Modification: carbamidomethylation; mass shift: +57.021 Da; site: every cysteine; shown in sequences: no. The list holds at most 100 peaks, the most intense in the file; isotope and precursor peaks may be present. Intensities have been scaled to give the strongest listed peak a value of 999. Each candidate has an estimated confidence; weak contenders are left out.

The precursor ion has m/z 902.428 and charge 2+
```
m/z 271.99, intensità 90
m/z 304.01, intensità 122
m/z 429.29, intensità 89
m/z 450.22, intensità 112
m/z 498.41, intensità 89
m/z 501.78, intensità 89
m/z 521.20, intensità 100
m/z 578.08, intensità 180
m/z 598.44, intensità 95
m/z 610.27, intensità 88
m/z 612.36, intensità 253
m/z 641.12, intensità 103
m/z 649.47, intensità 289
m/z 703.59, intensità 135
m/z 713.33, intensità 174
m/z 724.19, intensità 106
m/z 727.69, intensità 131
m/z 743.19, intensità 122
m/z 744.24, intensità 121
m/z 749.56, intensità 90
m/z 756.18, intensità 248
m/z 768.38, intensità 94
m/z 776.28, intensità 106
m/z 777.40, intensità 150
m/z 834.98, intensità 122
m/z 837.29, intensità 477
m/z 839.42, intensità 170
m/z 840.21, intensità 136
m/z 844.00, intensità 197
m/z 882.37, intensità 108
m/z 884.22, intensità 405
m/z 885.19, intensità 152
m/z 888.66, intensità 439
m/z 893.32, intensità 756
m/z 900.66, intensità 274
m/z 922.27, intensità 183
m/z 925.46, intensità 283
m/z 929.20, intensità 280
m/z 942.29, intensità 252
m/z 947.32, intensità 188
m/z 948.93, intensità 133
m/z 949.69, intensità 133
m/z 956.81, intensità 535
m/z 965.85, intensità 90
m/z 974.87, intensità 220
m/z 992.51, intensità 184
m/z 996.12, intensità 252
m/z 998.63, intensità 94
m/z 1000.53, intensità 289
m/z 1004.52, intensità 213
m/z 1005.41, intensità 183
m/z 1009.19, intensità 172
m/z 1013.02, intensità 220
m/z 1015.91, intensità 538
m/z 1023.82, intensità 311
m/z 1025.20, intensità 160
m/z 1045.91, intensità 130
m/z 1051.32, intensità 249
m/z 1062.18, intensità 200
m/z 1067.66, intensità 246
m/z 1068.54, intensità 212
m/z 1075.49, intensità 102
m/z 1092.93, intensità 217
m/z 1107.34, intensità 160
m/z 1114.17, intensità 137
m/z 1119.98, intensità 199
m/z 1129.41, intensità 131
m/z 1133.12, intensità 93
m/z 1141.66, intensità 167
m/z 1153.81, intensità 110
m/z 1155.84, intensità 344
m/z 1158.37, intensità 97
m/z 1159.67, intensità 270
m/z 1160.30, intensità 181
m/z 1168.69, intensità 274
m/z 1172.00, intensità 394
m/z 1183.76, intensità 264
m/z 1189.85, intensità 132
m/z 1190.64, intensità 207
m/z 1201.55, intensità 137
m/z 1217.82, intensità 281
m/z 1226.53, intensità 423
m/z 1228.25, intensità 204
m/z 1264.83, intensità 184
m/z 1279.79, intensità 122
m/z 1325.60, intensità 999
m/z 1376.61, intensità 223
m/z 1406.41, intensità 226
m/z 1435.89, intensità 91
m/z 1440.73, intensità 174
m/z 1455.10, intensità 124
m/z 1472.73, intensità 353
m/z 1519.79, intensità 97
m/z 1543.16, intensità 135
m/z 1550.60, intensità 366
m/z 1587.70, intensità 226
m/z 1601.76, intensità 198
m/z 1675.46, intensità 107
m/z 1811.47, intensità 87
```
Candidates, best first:
1. EGLQGQELGDQAVFGQQ: highly likely
Mods: none
Matched intensity: 19%
Backbone bonds with an ion: 6 of 16
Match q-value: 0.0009
Peak annotations: y6 at 649.47; y7 at 777.40; b8-H2O at 837.29; prec-H2O^2 at 893.32; b11 at 1155.84; b12 at 1226.53; b13 at 1325.60; y13 at 1376.61; b14 at 1472.73

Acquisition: Sample details: organism: Chlamydomonas reinhardtii; material: cells; genotype: tar1-1 mutant; medium: photoautotrophic, nitrogen-deficient, air with 5% CO2. Cleavage enzyme: trypsin. Run on LTQ Orbitrap. Expect fragment mass errors of up to 0.5 m/z.